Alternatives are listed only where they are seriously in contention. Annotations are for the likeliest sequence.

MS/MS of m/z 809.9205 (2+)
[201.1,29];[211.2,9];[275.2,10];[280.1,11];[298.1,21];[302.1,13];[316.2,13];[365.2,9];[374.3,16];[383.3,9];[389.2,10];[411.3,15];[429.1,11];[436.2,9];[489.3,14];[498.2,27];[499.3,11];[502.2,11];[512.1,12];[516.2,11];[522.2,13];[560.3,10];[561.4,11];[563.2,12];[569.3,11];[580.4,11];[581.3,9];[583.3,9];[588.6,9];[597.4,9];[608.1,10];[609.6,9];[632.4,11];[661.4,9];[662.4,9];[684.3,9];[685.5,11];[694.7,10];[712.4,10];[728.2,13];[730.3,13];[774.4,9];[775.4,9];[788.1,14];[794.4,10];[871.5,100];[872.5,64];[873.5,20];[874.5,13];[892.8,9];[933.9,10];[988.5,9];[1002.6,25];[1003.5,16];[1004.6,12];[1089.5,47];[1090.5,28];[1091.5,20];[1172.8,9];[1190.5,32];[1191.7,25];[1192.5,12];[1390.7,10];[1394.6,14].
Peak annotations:
275.2	y3
374.3	y4
489.3	y5
560.3	y6
661.4	y7
774.4	y8
871.5	y9
1002.6	y10
1089.5	y11
1190.5	y12
1390.7	y14
316.2	b3
211.2	b2-H2O
298.1	b3-H2O
411.3	b4-H2O
730.3	b7-H2O
201.1	a2
502.2	a5 or y10++
872.5	y9 M+1
1003.5	y10 M+1
1090.5	y11 M+1
1191.7	y12 M+1
Top hit: EVSLTSMPLTADVAGK, probability 0.99
Modifications: none; Backbone bonds with an ion: 12 of 15; Order not fixed by the main ion series: E1-V2, A14-K16

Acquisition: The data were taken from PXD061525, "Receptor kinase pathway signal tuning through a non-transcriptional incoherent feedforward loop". The sample material stems from Arabidopsis thaliana. Recorded for this sample: treatment: CLE45 peptide; material: roots; dose: 20 nM; time: 3 h treatment; extract: anti-GFP immunoprecipitate, gel lane 15-250 kDa. Enzyme used for proteolysis: trypsin. Instrument = Orbitrap Fusion. Fragment tolerance: 0.5 m/z.